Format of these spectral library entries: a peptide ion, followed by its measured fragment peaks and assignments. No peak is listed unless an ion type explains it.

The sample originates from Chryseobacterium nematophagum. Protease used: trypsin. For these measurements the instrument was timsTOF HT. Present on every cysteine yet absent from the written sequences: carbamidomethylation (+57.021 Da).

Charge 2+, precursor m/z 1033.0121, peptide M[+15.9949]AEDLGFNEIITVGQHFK
348.127 1 b3
357.177 1 int. NEI
399.148 1 b4-CH4SO
431.238 2 y3
463.153 10 b4
512.238 2 b5-CH4SO
548.242 3 a5
576.232 7 b5
615.244 2 b6-H2O
616.322 19 y5
633.257 3 b6
715.391 3 y6
762.305 1 b7-H2O
780.322 4 b7
816.436 15 y7
859.454 2 y15^2
859.948 2 y15^2 iso1
886.416 1 b16^2
929.522 8 y8
1001.006 6 p-CH4SO^2
1006.395 1 b9-NH3
1023.416 2 b9
1042.599 3 y9
1136.481 3 b10
1249.576 7 b11
1285.685 5 y11
1489.767 3 y13
1602.873 4 y14
2065.011 100 p
Confidence in the match: near certain, 99%

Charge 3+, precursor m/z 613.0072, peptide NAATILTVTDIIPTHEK
240.095 2 b3-NH3
257.126 2 b3
267.107 2 int. HE
340.158 3 b4-H2O
358.173 3 b4
413.215 6 y3
476.758 5 y8^2
514.269 3 y4
584.334 3 b6
593.306 6 y5-H2O
594.300 3 y5-NH3
611.315 100 y5
667.378 10 b7-H2O
674.875 3 y12-H2O^2
685.396 8 b7
706.388 4 y6-H2O
724.394 10 y6
766.437 9 b8-H2O
790.937 3 y14^2
837.477 13 y7
952.507 22 y8
982.516 3 b10-H2O
983.501 6 b10-NH3
1000.537 4 b10
1053.560 62 y9
1152.632 20 y10
1235.662 5 y11-H2O
1253.679 12 y11
1366.751 21 y12
1479.835 8 y13
1562.864 4 y14-H2O
1651.932 13 y15
Confidence in the match: near certain, 99%

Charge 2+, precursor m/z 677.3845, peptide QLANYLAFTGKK
214.158 4 a2
242.149 3 b2
296.162 5 b3-NH3
313.187 12 b3
332.232 10 y3
349.151 5 int. ANY
409.222 4 b4-H2O
410.202 12 b4-NH3
427.234 4 b4
433.278 17 y4
434.241 4 int. FTGK
462.238 10 int. LANY
464.268 4 y8^2
572.282 6 b5-H2O
573.268 41 b5-NH3
580.347 35 y5
651.384 95 y6
685.366 9 b6-H2O
686.347 9 b6-NH3
703.376 3 b6
746.451 4 y7-H2O
756.403 13 b7-H2O
764.468 87 y7
903.466 6 b8-H2O
909.516 4 y8-H2O
927.532 47 y8
1004.519 3 b9-H2O
1024.550 11 y9-NH3
1041.577 55 y9
1095.589 3 y10-NH3
1112.612 100 y10
1189.649 3 b11-H2O
1225.697 4 y11
1353.756 45 p
Confidence in the match: near certain, 99%

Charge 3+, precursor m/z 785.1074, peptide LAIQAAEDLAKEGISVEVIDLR
288.202 13 y2
313.187 7 int. AIQ
403.231 7 y3
426.268 7 b4
497.305 5 b5
516.317 13 y4
679.386 7 y12^2
744.424 21 y6
771.448 6 y14^2
820.446 4 y15-NH3^2
843.492 10 y7
860.956 5 b17-H2O^2
893.489 15 y16^2
930.526 22 y8
1100.632 13 y10
1229.673 20 y11
1310.698 19 b13
1656.912 15 y15
1857.001 42 y17
1928.036 100 y18
2039.073 32 y19-NH3
2056.103 35 y19
2152.154 11 y20-NH3
2169.177 18 y20
2240.209 10 y21
Confidence in the match: near certain, 99%

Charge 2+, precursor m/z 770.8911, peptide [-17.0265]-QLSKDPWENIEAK
537.269 1 b5-H2O
555.280 13 b5
574.322 2 y5
703.363 2 y6
838.407 1 b7
967.457 2 b8
986.494 15 y8
1101.523 4 y9
1229.626 2 y10
1316.655 2 y11
1540.771 100 p
Confidence in the match: near certain, 99%

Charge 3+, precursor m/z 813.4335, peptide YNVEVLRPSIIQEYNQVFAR
278.112 21 b2
377.185 12 b3
393.226 17 y3
492.292 6 y4
506.225 21 b4
577.809 6 b10-NH3^2
605.296 12 b5
620.352 20 y5
718.373 11 b6
734.397 38 y6
852.454 6 y14-NH3^2
874.476 30 b7
897.457 31 y7
1015.036 5 b17-NH3^2
1026.500 22 y8
1136.538 8 y9-H2O
1137.538 9 y9-NH3
1153.638 7 b10-H2O
1154.558 14 y9
1154.616 10 b10-NH3
1154.641 7 b10-H2O iso1
1171.643 9 b10
1267.637 10 y10
1267.708 8 b11-NH3
1284.737 18 b11
1412.792 24 b12
1541.843 23 b13
1564.816 46 y13
1703.904 18 y14-NH3
1720.918 30 y14
1816.984 8 y15-NH3
1818.947 7 b15
1834.000 54 y15
1933.081 34 y16
1947.001 7 b16
2045.075 23 y17-NH3
2062.112 100 y17
2143.159 15 y18-H2O
2161.178 100 y18
2275.221 24 y19
2438.288 98 p
Confidence in the match: near certain, 99%